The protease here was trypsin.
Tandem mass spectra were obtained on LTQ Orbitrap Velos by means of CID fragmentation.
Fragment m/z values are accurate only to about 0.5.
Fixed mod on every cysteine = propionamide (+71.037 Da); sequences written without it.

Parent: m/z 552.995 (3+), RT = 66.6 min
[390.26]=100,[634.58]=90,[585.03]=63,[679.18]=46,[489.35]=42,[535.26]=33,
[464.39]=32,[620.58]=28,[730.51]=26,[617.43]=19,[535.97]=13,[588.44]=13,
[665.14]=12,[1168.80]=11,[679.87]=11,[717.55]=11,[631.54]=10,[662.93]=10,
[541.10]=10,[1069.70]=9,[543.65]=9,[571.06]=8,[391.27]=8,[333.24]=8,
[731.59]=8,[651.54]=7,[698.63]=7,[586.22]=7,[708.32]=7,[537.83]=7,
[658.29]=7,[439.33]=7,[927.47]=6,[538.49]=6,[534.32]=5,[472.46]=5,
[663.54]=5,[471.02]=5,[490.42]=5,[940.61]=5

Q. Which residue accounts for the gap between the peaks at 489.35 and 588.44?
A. The observed gap, 99.09, agrees with the residue mass of valine (V), 99.07.

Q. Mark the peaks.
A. y3 +ASR at 333.24 | y4 +G at 390.26 | y5 +V at 489.35 | y6 +V at 588.44 | y7 +E at 717.55 | y9 +PL at 927.47 | y9++ at 464.39 | y13++ at 708.32 | b5 at 631.54 | b6 +V at 730.51 | b8 +PL at 940.61 | b8++ at 471.02 | b9 +E at 1069.70 | b9++ at 535.26 | b10 +V at 1168.80 | b10++ at 585.03 | b11++ +V at 634.58 | b12++ +G at 662.93 | b13++ +A at 698.63 | y4 isotope at 391.27 | y5 isotope at 490.42 | b6 isotope at 731.59

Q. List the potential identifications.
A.
1) LKLEFVPLEVVGASR - 0.99

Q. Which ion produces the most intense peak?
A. At m/z 390.26 the ion is y4, which denotes the last 4 residues (GASR), charge 1+.

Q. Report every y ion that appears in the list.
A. y3, y4, y5, y6, y7, y9 and y13.

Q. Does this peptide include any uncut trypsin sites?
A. The enzyme failed to cut after K2, giving a count of 1.

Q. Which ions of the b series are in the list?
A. b5, b6, b8, b9, b10, b11, b12 and b13.